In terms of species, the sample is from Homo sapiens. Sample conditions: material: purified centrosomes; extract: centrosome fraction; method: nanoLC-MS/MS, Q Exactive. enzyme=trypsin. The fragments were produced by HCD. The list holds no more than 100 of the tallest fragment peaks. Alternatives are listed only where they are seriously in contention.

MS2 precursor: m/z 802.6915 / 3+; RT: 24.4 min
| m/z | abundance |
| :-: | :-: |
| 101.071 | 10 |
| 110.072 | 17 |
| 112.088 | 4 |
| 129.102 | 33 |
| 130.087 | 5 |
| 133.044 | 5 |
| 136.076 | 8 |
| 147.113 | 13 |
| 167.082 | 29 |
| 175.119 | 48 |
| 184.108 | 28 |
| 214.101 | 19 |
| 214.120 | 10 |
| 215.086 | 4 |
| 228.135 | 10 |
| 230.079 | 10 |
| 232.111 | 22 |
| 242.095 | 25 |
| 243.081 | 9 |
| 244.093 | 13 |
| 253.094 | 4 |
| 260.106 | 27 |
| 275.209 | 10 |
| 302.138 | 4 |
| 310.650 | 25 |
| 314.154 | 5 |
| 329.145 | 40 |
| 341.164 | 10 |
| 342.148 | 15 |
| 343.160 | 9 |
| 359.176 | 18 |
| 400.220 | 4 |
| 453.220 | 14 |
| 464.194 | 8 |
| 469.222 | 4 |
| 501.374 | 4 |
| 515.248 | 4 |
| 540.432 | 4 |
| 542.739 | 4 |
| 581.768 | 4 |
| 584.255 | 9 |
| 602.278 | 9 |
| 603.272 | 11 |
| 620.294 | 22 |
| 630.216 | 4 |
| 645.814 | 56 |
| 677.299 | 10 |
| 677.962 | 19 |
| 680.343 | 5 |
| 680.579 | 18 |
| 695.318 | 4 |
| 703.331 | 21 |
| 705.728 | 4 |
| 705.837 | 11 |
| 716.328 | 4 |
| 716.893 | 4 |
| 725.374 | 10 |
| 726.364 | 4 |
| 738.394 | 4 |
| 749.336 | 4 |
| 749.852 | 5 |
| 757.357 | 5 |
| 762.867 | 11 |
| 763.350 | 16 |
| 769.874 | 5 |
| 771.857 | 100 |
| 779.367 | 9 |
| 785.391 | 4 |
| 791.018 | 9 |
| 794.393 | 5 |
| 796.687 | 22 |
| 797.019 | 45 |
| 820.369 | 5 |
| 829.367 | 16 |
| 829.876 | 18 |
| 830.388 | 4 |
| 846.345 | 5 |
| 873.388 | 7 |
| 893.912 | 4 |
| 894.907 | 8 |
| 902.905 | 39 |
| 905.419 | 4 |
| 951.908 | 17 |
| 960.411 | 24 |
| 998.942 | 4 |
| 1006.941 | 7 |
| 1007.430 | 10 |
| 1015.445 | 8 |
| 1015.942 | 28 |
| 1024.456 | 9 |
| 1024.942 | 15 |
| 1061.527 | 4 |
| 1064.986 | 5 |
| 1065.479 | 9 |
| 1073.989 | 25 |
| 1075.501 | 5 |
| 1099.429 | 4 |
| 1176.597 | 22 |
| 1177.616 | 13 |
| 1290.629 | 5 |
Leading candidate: QMVQDFDHDKQEAVDRC[+57.0215]ER [confident]
Theoretical neutral mass: 2405.0488 Da
Explained intensity: 68%
Observed mass: 2405.053 Da
Annotation:
- 101.071: a1
- 110.072: Imm-H
- 112.088: Imm-R-NH3
- 133.044: Imm-C(cam)
- 175.119: y1
- 228.135: internal VQ
- 232.111: a2
- 242.095: b2-H2O
- 243.081: b2-NH3
- 244.093: internal QD
- 253.094: internal DH
- 260.106: b2
- 302.138: y4-NH3²⁺
- 310.650: y4²⁺
- 329.145: internal QEA
- 341.164: b3-H2O
- 342.148: b3-NH3
- 343.160: internal VQD
- 359.176: b3
- 453.220: y7²⁺
- 464.194: y3
- 469.222: b4-H2O
- 581.768: y9²⁺
- 584.255: b5-H2O
- 602.278: y4-H2O
- 603.272: y4-NH3
- 620.294: y4
- 645.814: y10²⁺
- 703.331: y11²⁺
- 716.328: y17³⁺
- 749.336: b6
- 762.867: y12-H2O²⁺
- 763.350: y12-NH3²⁺
- 771.857: y12²⁺
- 796.687: precursor-H2O³⁺
- 797.019: precursor-NH3³⁺
- 820.369: y13-H2O²⁺
- 829.367: y13²⁺
- 829.876: y13²⁺ isotope
- 846.345: b7-H2O
- 893.912: y14-H2O²⁺
- 902.905: y14²⁺
- 905.419: y7
- 951.908: y15-NH3²⁺
- 960.411: y15²⁺
- 1015.445: y16-H2O²⁺
- 1015.942: y16-NH3²⁺
- 1024.456: y16²⁺
- 1064.986: y17-H2O²⁺
- 1065.479: y17-NH3²⁺
- 1073.989: y17²⁺
- 1099.429: b9-NH3
- 1290.629: y10